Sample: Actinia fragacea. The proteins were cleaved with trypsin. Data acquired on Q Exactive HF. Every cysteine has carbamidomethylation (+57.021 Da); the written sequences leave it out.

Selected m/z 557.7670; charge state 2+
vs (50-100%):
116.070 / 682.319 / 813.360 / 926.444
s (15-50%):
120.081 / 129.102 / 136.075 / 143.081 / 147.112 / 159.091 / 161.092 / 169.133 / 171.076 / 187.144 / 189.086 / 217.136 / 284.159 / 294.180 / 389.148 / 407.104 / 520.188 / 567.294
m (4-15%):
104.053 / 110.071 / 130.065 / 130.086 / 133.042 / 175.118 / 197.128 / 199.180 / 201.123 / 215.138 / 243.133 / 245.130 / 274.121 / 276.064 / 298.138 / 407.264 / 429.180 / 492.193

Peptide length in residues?
It contains 9 residues.

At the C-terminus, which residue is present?
K (lysine).

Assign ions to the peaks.
mz,ion
813.360,y6+
926.444,y7+
682.319,y5+
189.086,b2+
161.092,a2+
294.180,y2+
120.081,F immonium
284.159,b3-H2O+
567.294,y4+
129.102,y1-H2O+
407.104,int MDC
187.144,int TL-CO
171.076,b2-H2O+
147.112,y1+
389.148,int DCL
217.136,int LM-CO
520.188,int LMDC
130.086,y1-NH3+
407.264,y3+
197.128,int TL-H2O
276.064,int DC
104.053,M immonium
215.138,int TL
133.042,C(cam) immonium
245.130,int LM
274.121,int CL

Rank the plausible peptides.
STLMDCLFK - 99%

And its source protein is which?
Septin (LOC116290636, A0A6P8HEZ4, Actinia tenebrosa), residues 58 to 66.